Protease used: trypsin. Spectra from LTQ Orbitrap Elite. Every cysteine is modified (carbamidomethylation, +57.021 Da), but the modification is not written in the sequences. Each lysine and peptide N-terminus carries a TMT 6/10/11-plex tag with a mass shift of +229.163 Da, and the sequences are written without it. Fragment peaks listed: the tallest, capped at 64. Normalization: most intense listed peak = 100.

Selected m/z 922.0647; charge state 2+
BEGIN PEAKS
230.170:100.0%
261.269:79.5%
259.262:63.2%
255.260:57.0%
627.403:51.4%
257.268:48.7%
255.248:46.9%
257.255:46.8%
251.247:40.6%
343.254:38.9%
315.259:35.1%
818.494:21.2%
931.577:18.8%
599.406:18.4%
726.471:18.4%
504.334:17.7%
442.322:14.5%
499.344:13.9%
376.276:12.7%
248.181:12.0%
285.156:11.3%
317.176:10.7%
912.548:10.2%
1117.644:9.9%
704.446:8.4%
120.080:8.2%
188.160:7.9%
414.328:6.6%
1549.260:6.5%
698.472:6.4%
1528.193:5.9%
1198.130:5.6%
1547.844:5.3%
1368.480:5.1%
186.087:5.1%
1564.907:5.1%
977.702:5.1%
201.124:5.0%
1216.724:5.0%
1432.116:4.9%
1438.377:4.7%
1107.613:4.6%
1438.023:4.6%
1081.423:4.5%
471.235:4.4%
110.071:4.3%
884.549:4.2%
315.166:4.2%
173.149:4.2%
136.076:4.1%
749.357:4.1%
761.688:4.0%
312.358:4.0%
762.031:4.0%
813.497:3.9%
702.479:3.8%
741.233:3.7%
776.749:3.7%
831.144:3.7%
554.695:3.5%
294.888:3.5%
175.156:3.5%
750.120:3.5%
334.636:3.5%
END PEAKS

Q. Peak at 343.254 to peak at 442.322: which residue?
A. The gap is 99.068, which matches valine (V), residue mass 99.068.

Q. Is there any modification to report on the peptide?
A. Nope.

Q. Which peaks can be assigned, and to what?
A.
376.276 → y1 +K
504.334 → y2 +Q
704.446 → y4 +SI
818.494 → y6 +GG
931.577 → y7 +L
1216.724 → y9 +VW
343.254 → b1 +L
442.322 → b2 +V
499.344 → b3 +G
627.403 → b4 +Q
726.471 → b5 +V
912.548 → b6 +W
599.406 → y3-18
315.259 → a1
414.328 → a2
698.472 → a5
884.549 → a6
285.156 → int VGQ
315.166 → int LGGS
471.235 → int GQVW
230.170 → cleaved tag

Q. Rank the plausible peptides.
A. LVGQVWLGGSIQK
Match probability: 99%

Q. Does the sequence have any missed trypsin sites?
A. No missed sites.